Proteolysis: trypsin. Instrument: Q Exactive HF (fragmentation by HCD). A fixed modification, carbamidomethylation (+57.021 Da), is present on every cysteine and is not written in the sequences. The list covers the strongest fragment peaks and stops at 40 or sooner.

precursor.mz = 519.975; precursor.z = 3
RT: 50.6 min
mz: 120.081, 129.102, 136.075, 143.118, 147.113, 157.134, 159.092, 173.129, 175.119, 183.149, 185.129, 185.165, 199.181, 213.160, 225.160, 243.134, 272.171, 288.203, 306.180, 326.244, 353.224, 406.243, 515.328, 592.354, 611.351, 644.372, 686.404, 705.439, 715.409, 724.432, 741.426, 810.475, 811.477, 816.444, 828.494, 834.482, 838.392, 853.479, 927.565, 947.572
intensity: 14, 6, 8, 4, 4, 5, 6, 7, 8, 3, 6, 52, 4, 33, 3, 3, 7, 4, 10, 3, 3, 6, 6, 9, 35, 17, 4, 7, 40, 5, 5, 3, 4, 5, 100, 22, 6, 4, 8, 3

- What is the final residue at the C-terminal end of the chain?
  Residue: arginine (R).

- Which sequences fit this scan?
  RPLPQLEIPLEPR
Match probability: 99%

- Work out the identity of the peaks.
  175.12 = y1, 272.17 = y2, 611.35 = y5, 306.18 = y5^2+, 724.43 = y6, 853.48 = y7, 592.35 = b5, 705.44 = b6, 353.22 = b6^2+, 834.48 = b7, 947.57 = b8, 644.37 = y11-NH3^2+
Likely co-fragmented peptide: LVLAENLLR (2+, m/z 520.83): 213.16 = b2, 288.20 = y2, 326.24 = b3, 515.33 = y4, 715.41 = y6, 828.49 = y7, 927.57 = y8